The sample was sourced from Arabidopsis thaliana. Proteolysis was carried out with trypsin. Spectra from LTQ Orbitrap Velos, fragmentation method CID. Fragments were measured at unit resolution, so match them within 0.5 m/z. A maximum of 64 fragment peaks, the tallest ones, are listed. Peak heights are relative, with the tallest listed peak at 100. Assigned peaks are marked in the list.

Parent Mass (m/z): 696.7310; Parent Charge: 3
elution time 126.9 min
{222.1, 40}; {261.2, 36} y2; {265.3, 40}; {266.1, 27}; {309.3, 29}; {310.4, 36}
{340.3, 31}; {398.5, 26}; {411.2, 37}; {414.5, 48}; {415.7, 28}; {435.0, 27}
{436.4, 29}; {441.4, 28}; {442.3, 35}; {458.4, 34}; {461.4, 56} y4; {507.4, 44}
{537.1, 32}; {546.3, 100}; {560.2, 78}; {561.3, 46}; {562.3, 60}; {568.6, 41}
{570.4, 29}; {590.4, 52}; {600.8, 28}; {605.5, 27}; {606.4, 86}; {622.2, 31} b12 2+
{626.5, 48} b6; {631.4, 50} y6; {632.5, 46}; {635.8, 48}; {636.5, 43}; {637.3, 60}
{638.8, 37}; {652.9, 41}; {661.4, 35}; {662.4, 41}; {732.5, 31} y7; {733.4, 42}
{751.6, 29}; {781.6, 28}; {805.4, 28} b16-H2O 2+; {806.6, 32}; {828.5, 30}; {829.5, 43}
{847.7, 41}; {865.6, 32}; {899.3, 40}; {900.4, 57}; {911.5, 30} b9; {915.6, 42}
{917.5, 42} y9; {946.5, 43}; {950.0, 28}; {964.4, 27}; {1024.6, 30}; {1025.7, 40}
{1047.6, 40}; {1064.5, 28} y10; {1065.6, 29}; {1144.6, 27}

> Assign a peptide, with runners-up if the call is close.
LKIASLVADIFANTAVAENK (99%)

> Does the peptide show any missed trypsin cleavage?
Yes, 1; the enzyme did not cut after K2.